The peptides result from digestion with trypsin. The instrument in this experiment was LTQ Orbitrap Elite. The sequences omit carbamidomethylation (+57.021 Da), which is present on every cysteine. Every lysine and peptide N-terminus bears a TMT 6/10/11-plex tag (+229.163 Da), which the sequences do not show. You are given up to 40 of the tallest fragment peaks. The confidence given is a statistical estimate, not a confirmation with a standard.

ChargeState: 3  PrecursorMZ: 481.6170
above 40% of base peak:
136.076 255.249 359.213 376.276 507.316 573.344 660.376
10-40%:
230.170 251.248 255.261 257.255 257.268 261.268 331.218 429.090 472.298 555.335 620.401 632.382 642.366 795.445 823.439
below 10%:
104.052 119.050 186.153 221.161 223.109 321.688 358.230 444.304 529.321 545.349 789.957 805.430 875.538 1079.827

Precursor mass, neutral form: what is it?
From (m/z − 1.00728) × 3 we get 1441.829 Da.

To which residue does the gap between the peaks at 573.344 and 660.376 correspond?
The spacing comes out at 87.032. That corresponds to serine (S), residue mass 87.032.

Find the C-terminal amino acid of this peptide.
K = lysine.

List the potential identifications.
EITSYIMK 99%

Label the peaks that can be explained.
- Imm-M, 104.052
- Imm-Y, 136.076
- tag ion, 230.170
- a1, 331.218
- b1, 359.213
- y1, 376.276
- a2, 444.304
- b2, 472.298
- y2, 507.316
- a3, 545.349
- b3-H2O, 555.335
- b3, 573.344
- y3, 620.401
- a4, 632.382
- b4-H2O, 642.366
- b4, 660.376
- a5, 795.445
- b5-H2O, 805.430
- b5, 823.439

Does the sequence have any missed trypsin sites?
Missed cleavages: none.

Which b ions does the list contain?
b1, b2, b3, b4 and b5.

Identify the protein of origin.
Alanine--glyoxylate aminotransferase (A0A3Q2GMP5), residues 333 to 340; number of other genes with the same peptide: 1.